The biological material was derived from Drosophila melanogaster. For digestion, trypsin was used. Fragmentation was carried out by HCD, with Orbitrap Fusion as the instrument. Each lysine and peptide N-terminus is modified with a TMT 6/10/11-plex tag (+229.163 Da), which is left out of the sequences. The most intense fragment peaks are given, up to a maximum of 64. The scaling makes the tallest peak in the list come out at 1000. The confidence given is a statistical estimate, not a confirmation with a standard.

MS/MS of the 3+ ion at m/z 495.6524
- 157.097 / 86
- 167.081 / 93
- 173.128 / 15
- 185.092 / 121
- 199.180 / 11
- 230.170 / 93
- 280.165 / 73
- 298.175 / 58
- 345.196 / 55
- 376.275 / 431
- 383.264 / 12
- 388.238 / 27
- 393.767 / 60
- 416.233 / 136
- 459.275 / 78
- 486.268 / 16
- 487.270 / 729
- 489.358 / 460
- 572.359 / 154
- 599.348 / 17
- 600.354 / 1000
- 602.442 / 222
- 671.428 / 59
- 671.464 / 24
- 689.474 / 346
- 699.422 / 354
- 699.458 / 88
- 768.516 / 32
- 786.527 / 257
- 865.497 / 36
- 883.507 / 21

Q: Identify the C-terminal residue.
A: Lysine, i.e. K.

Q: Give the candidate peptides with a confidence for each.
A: DAALVPSLLK [high, 99%]

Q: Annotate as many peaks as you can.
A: [(157.097, "int PS-CO"), (167.081, "int PS-H2O"), (185.092, "int PS"), (230.170, "tag ion"), (280.165, "int PSL-H2O"), (298.175, "int PSL"), (345.196, "b1"), (376.275, "y1"), (388.238, "a2"), (393.767, "y5^2+"), (416.233, "b2"), (459.275, "a3"), (487.270, "b3"), (489.358, "y2"), (572.359, "a4"), (600.354, "b4"), (602.442, "y3"), (671.428, "a5"), (671.464, "y4-H2O"), (689.474, "y4"), (699.422, "b5"), (768.516, "y5-H2O"), (786.527, "y5"), (865.497, "b7-H2O"), (883.507, "b7")]